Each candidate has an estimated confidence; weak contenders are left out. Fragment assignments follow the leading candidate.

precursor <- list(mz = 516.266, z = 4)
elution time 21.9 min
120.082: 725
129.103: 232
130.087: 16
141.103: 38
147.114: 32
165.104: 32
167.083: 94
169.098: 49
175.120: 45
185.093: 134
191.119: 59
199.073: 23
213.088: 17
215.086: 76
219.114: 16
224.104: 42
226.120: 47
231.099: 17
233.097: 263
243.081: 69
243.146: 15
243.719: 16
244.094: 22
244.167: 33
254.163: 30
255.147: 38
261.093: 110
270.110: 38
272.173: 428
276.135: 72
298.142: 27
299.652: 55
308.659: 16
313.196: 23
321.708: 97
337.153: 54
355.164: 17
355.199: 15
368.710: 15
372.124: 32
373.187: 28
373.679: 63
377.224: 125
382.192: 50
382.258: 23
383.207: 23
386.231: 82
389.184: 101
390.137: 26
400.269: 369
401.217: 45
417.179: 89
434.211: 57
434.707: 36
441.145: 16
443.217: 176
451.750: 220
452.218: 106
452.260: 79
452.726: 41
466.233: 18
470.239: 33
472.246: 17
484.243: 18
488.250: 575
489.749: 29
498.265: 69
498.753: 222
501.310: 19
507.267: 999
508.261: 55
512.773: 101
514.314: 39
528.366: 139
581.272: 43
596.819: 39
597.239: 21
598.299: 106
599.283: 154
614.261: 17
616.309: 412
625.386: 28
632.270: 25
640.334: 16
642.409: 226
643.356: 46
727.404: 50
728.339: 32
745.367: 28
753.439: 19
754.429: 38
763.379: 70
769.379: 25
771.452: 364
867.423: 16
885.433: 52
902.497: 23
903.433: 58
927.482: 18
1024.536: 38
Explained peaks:
m/z 147.114: y1 +K
m/z 244.167: y2 +P
m/z 501.310: y4 +KE
m/z 727.404: y6 +PE
m/z 927.482: y8 +AE
m/z 1024.536: y9 +P
m/z 512.773: y9^2
m/z 596.819: y11^2 +PA
m/z 472.246: b4
m/z 640.334: b6 +PA
m/z 769.379: b7 +E
m/z 484.243: b9^2 +TP
m/z 129.103: y1-H2O
m/z 130.087: y1-NH3
m/z 355.199: y3-H2O
Sequence: VKDEPAETPAPAEPEKEPK
Match confidence: probable
Molecular formula: C90H144N22O33
Taxon: Trichoplusia ni
Residues the ladder does not order: V1-E4, P5-A6, A12-E13, P14-E15, K16-E17

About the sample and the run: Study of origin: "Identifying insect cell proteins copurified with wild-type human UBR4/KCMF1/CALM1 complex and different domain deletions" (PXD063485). The sample material stems from Trichoplusia ni. Complexes overexpressed in High Five cells, purified by HisTrap and size-exclusion chromatography; in-solution urea denaturation, DTT/IAA, digestion with trypsin, LysC or AspN (semi-specific N-terminal search); Orbitrap Exploris 480. Conditions of this sample: strain: High Five cells; material: purified recombinant human UBR4/KCMF1/CALM1 complex with copurified insect proteins; extract: HisTrap affinity and size-exclusion purification. Protein digestion was performed with trypsin. Instrument: Orbitrap Exploris 480, HCD.